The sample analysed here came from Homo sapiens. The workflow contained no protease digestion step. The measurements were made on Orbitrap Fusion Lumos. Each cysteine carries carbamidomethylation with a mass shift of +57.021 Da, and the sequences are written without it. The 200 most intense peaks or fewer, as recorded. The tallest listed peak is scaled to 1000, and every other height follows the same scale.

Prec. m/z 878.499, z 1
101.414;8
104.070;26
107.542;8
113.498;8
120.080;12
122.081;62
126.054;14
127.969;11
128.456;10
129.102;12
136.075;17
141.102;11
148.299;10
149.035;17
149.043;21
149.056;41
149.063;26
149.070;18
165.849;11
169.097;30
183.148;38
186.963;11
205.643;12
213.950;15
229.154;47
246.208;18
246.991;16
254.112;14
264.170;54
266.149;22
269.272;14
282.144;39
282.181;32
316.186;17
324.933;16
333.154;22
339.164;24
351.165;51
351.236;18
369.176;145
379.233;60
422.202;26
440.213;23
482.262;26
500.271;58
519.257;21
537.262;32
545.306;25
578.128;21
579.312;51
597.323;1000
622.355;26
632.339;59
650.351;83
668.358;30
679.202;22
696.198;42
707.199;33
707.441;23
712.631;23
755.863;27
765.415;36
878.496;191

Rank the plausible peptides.
IPAPPSSPL
Chance of being right: 99%

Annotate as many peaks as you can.
229.154	y_2 +PL
316.186	y_3 +S
500.271	y_5 +PS
597.323	y_6 +P
668.358	y_7 +A
765.415	y_8 +P
282.181	b_3 +IPA
379.233	b_4 +P
650.351	b_7 +PSS
482.262	y_5-H2O
579.312	y_6-H2O
545.306	b_6-H2O
632.339	b_7-H2O
183.148	a_2
351.236	a_4
622.355	a_7
878.496	parent
141.102	internal PA-CO
169.097	internal PA
266.149	internal PAP
282.144	internal PPS
369.176	internal PPSS
537.262	internal PAPPSS

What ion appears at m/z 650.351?
The ion b_7 gives the peak at m/z 650.351; it corresponds to the first 7 residues (IPAPPSS), charge 1+.

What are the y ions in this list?
y2, y3, y5, y6, y7 and y8.

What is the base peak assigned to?
The peak at m/z 597.323 comes from y_6, that is, the last 6 residues (PPSSPL), charge 1+.

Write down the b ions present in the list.
b3, b4 and b7.